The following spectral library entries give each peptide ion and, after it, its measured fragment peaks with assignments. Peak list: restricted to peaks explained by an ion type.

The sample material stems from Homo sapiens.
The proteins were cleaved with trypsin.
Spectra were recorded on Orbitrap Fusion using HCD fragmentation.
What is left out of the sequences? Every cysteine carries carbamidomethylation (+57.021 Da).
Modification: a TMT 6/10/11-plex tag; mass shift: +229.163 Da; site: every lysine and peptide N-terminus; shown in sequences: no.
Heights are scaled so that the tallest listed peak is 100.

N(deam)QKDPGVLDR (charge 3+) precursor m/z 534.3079
112.087 1 immonium R-17
158.092 2 y1-17
175.119 31 y1
230.170 9 cleaved tag
254.150 2 int(PGV)
273.119 2 y2-17
345.197 7 b1
386.203 2 y7^2+
415.761 1 b3^2+
473.274 100 b4^2+
482.262 2 int(PGVLD)
502.294 30 y4
528.304 1 prec-18^3+
528.637 3 prec-17^3+
550.311 10 b6^2+
599.846 10 b7^2+
620.350 1 y9-17^2+
628.862 5 y9^2+
638.361 1 y6-18
639.345 2 y6-17
656.373 82 y6
713.901 27 b9^2+
945.541 1 b4
Probability: 0.99

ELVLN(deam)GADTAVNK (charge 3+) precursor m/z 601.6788
199.071 8 int(DT-18)
217.082 7 int(DT)
230.170 43 cleaved tag
359.120 10 int(N(deam)GAD)
376.275 58 y1
472.297 16 b2
473.294 10 y2-17
490.319 100 y2
571.366 69 b3
589.387 72 y3
660.425 23 y4
684.450 56 b4
761.470 6 y5
799.478 14 b5
856.499 29 b6
927.535 16 b7
1042.562 18 b8
1125.601 8 b9-18
1214.648 7 b10
Probability: 0.99

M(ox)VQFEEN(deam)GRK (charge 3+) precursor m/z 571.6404
120.081 2 immonium F
230.170 13 cleaved tag
295.202 30 y3^2+
344.202 2 y4-17^2+
352.716 11 y4^2+
358.265 7 y1-18
376.275 8 y1
417.237 8 y5^2+
540.337 2 b3-64
550.307 100 prec-64^3+
604.335 3 b3
668.856 4 y9^2+
687.399 11 y4-17
816.443 6 y5-17
945.488 4 y6-17
1060.515 10 b7-64
1124.514 2 b7
Probability: 0.98